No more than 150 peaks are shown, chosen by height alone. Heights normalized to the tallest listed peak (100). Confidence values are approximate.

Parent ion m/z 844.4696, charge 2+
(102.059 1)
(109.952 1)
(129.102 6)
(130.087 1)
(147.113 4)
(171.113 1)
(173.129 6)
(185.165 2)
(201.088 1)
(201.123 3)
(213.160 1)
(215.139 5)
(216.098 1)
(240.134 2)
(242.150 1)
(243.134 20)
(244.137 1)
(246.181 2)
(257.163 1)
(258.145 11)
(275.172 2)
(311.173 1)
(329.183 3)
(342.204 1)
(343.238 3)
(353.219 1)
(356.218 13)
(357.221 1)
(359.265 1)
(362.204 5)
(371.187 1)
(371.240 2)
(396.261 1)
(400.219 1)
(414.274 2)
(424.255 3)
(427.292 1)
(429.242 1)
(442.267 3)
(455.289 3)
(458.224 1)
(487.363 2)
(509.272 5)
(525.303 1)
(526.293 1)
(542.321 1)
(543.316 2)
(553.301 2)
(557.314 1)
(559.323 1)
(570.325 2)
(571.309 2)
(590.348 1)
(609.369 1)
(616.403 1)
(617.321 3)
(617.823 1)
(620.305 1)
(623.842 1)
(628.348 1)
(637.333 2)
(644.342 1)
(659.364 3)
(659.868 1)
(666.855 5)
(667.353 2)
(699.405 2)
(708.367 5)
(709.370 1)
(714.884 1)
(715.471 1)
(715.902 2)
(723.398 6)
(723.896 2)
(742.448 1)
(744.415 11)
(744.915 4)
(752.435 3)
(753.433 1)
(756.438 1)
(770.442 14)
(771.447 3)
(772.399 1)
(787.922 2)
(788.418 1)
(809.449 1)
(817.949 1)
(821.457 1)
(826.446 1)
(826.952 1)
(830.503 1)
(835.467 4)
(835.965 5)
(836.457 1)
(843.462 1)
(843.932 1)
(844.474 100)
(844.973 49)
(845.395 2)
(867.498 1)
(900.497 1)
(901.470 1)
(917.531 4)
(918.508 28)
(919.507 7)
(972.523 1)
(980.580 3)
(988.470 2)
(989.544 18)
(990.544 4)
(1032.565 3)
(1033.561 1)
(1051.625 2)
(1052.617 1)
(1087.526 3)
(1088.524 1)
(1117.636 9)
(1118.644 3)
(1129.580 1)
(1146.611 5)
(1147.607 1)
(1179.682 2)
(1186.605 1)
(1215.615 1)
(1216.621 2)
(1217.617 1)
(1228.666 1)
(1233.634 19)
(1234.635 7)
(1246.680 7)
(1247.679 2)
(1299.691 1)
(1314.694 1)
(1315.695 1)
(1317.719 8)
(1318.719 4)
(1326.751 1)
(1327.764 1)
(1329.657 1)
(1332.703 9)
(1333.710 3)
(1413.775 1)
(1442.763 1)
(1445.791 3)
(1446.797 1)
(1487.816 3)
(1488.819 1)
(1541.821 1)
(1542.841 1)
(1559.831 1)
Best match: SIGLAEKAPIAQFSQK [fairly high]
Precursor mass error: -3.4 ppm; Matched intensity: 69%; Bonds covered: 14 of 15; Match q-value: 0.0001; Species: Methanococcus maripaludis; Measured neutral mass: 1686.925 Da; Order not shown by the fragments: S1-I2
Labelled peaks: 147.113 [y1] | 275.172 [y2] | 362.204 [y3] | 509.272 [y4] | 637.333 [y5] | 708.367 [y6] | 821.457 [y7] | 918.508 [y8] | 989.544 [y9] | 1117.636 [y10] | 559.323 [y10++] | 1246.680 [y11] | 623.842 [y11++] | 1317.719 [y12] | 659.364 [y12++] | 715.902 [y13++] | 1487.816 [y14] | 744.415 [y14++] | 201.123 [b2] | 258.145 [b3] | 442.267 [b5] | 571.309 [b6] | 699.405 [b7] | 770.442 [b8] | 867.498 [b9] | 980.580 [b10] | 1051.625 [b11] | 1179.682 [b12] | 590.348 [b12++] | 1326.751 [b13] | 1413.775 [b14] | 1541.821 [b15] | 129.102 [y1-H2O] | 130.087 [y1-NH3] | 257.163 [y2-H2O] | 620.305 [y5-NH3] | 900.497 [y8-H2O] | 901.470 [y8-NH3] | 972.523 [y9-NH3] | 1228.666 [y11-H2O] | 240.134 [b3-H2O] | 353.219 [b4-H2O] | 424.255 [b5-H2O] | 553.301 [b6-H2O] | 752.435 [b8-H2O] | 173.129 [a2] | 414.274 [a5] | 543.316 [a6] | 742.448 [a8] | 835.467 [prec-H2O++] | 844.474 [prec++] | 171.113 [internal IG] | 201.088 [internal AE] | 216.098 [internal SQ] | 242.150 [internal GLA] | 311.173 [internal AEK-H2O] | 329.183 [internal AEK] | 400.219 [internal AEKA] | 557.314 [internal PIAQF] | 644.342 [internal PIAQFS] | 659.868 [y12++ iso1] | 709.370 [y6 iso1] | 744.915 [y14++ iso1] | 753.433 [b8-H2O iso1] | 771.447 [b8 iso1] | 835.965 [prec-H2O++ iso1] | 844.973 [prec++ iso1] | 919.507 [y8 iso1] | 990.544 [y9 iso1] | 1118.644 [y10 iso1] | 1247.679 [y11 iso1] | 1318.719 [y12 iso1] | 1327.764 [b13 iso1] | 1488.819 [y14 iso1]

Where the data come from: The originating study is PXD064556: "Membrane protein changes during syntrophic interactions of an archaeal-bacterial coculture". Organisms in this study: Nitratidesulfovibrio vulgaris str. Hildenborough and Methanococcus maripaludis S2. The sample: treatment: monoculture; material: whole cells; medium: CCMA medium, anaerobic, 37 °C; time: stationary phase. The peptides come from proteins digested with trypsin. Run on Orbitrap Exploris 480, fragmented with HCD.